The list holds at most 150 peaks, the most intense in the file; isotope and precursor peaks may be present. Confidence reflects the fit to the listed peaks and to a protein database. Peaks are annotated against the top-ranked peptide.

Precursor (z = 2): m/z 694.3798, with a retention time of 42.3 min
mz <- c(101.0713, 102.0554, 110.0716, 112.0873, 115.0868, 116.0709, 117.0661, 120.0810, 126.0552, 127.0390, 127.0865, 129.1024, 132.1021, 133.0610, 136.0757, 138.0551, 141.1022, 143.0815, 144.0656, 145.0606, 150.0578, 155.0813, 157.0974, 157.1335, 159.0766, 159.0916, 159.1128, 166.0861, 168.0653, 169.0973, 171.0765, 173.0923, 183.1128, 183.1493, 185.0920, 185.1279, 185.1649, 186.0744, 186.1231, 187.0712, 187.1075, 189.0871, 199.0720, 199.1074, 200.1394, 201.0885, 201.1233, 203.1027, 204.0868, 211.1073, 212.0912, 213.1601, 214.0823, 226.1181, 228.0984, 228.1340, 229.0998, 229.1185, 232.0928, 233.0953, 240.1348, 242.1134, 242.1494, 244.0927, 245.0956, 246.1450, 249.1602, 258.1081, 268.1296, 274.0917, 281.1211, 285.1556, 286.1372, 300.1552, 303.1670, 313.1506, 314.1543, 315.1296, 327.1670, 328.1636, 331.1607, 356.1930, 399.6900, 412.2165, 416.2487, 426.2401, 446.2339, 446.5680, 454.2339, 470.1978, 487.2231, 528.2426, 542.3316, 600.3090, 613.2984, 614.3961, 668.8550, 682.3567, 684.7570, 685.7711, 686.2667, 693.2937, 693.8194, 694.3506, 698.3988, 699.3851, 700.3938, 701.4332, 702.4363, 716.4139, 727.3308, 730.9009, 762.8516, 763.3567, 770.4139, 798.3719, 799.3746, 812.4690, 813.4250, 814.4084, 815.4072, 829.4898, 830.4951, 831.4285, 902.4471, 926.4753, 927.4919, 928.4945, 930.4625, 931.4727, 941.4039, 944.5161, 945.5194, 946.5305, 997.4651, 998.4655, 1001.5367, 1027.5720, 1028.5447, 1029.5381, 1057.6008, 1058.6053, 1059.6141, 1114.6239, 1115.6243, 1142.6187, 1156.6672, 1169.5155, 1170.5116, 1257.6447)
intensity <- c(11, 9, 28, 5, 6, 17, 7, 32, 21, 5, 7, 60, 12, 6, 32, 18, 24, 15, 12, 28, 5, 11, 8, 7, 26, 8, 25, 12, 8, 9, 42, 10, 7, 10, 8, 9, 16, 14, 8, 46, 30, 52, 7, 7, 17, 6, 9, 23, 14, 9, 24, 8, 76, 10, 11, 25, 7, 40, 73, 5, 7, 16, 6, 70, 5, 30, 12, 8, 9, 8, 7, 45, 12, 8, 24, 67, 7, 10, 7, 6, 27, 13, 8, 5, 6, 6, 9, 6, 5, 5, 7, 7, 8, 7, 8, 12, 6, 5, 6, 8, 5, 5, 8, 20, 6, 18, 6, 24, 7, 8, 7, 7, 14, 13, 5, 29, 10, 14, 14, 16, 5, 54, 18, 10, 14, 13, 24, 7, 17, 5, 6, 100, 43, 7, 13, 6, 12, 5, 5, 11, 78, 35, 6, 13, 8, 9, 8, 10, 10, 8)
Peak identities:
132.1021	y1
246.1450	y2
614.3961	y5
701.4332	y6
829.4898	y7
944.5161	y8
1057.6008	y9
1156.6672	y10
145.0606	b2
232.0928	b3
331.1607	b4
930.4625	b9
1029.5381	b10
1142.6187	b11
228.1340	y2-H2O
229.1185	y2-NH3
812.4690	y7-NH3
927.4919	y8-NH3
214.0823	b3-H2O
313.1506	b4-H2O
426.2401	b5-H2O
117.0661	a2
303.1670	a4
1001.5367	a10
1114.6239	a11
487.2231	internal DQSR
101.0713	immonium Q
112.0873	immonium R-NH3
233.0953	b3 isotope
314.1543	b4-H2O isotope
702.4363	y6 isotope
830.4951	y7 isotope
928.4945	y8-NH3 isotope
931.4727	b9 isotope
945.5194	y8 isotope
946.5305	y8 2nd isotope
1058.6053	y9 isotope
1059.6141	y9 2nd isotope
1115.6243	a11 isotope
Shortlist: {"SGSVIDQSRVLNL": 0.99}
Mods: none | Monoisotopic mass: 1386.7467 Da | Precursor error: -1.2 ppm | Share of listed intensity explained: 40% | Backbone bonds with an ion: 11 of 12 | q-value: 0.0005 | Protein's organism: Homo sapiens | Order not shown by the fragments: S1-G2

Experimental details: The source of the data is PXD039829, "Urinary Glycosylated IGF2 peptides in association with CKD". The sample is from Homo sapiens. Experimental condition: material: urine; method: CE-MS/MS, Orbitrap Velos, positive mode, HCD. Which protease was used? None; the peptides were measured undigested.